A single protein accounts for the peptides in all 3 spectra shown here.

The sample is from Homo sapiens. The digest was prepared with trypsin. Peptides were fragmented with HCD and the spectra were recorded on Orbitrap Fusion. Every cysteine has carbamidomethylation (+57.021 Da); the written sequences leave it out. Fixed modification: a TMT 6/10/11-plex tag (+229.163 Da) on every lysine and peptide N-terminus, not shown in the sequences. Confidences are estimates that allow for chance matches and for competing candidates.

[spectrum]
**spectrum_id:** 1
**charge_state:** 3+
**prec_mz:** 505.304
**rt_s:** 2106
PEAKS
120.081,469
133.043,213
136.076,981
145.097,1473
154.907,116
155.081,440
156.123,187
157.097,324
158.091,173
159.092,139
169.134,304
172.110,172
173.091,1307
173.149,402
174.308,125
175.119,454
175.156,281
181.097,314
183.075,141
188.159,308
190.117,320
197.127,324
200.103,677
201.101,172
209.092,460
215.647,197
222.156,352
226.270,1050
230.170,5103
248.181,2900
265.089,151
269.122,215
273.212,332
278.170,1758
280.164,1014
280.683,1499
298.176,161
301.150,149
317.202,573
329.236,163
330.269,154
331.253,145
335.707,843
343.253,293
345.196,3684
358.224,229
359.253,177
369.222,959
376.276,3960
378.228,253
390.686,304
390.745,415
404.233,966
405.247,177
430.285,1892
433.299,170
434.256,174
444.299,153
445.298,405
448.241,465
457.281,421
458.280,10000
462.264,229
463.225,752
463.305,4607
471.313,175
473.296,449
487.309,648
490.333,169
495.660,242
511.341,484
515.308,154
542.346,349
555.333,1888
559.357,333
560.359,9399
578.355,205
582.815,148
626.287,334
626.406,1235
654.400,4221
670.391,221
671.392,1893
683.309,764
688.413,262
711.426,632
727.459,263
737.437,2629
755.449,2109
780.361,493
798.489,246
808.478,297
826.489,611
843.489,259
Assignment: DIPVTAQPSK (confidence 99%)
Matched peaks: 145.097 int(TA-CO), 155.081 int(TA-H2O), 169.134 int(PV-CO), 173.091 int(TA), 197.127 int(PV), 200.103 int(AQ), 230.170 whole tag, 280.164 int(PVT-H2O), 280.683 y3²⁺, 298.176 int(PVT), 301.150 int(TAQ), 317.202 a1, 335.707 y4-H2O²⁺, 345.196 b1, 376.276 y1, 430.285 a2, 445.298 y2-H2O, 458.280 b2, 463.305 y2, 542.346 y3-H2O, 555.333 b3, 560.359 y3, 626.406 a4, 654.400 b4, 671.392 y4-NH3, 688.413 y4, 727.459 a5, 737.437 b5-H2O, 755.449 b5, 798.489 a6, 808.478 b6-H2O, 826.489 b6

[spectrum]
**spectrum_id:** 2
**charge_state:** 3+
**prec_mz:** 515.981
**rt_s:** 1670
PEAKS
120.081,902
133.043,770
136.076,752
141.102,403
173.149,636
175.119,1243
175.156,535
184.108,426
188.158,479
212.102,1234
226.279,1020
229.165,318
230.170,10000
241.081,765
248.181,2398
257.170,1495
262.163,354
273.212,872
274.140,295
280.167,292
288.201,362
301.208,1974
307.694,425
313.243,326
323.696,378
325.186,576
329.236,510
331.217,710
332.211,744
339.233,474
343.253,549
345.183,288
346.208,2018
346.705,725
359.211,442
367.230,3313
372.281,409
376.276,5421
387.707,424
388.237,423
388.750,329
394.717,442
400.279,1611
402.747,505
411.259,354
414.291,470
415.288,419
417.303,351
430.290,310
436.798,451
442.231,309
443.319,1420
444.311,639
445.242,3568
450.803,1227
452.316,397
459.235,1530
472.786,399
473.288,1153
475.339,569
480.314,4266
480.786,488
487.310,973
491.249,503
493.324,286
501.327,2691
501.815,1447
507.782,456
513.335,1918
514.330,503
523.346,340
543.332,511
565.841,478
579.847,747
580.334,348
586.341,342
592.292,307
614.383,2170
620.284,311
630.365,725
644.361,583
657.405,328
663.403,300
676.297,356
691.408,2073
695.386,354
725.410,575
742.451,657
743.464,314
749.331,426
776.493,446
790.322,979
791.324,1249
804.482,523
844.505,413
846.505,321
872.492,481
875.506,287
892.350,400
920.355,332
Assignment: HLPNLQTHK (confidence 99%)
Matched peaks: 230.170 whole tag, 257.170 y2²⁺, 307.694 y3²⁺, 325.186 int(LPN), 339.233 a1, 346.208 b4²⁺, 367.230 b1, 376.276 y1, 402.747 b5²⁺, 452.316 a2, 480.314 b2, 513.335 y2, 614.383 y3, 691.408 b4, 725.410 y4-NH3

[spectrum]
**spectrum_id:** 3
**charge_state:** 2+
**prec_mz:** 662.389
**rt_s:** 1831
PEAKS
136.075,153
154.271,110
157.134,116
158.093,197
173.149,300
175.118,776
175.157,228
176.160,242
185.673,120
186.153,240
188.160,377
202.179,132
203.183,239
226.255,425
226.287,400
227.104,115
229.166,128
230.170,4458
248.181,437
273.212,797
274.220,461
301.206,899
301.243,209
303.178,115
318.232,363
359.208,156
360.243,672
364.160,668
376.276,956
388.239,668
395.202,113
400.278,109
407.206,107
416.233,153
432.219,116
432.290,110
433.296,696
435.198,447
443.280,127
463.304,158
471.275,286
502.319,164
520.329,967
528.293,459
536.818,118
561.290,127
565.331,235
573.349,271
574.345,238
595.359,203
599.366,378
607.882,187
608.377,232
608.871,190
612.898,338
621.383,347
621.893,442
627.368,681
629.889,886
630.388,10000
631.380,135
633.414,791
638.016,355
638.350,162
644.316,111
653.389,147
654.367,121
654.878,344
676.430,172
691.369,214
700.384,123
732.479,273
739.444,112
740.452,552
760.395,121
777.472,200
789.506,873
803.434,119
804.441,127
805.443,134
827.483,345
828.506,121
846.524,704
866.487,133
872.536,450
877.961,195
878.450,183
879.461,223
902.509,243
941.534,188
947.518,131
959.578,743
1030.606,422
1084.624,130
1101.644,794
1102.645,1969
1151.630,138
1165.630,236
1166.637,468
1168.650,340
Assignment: ASM[Oxidation]GVLSGK (confidence 99%)
Matched peaks: 230.170 whole tag, 273.212 a1, 301.206 b1, 360.243 a2, 376.276 y1, 388.239 b2, 433.296 y2, 471.275 b3-CH4SO, 502.319 y3-H2O, 520.329 y3, 627.368 b5-CH4SO, 630.388 parent-CH4SO²⁺, 633.414 y4, 653.389 parent-H2O²⁺, 691.369 b5, 732.479 y5, 740.452 b6-CH4SO, 789.506 y6, 804.441 b6, 827.483 b7-CH4SO, 872.536 y7-CH4SO, 959.578 y8-CH4SO

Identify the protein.
TP53-binding protein 1 (TP53BP1, Q12888).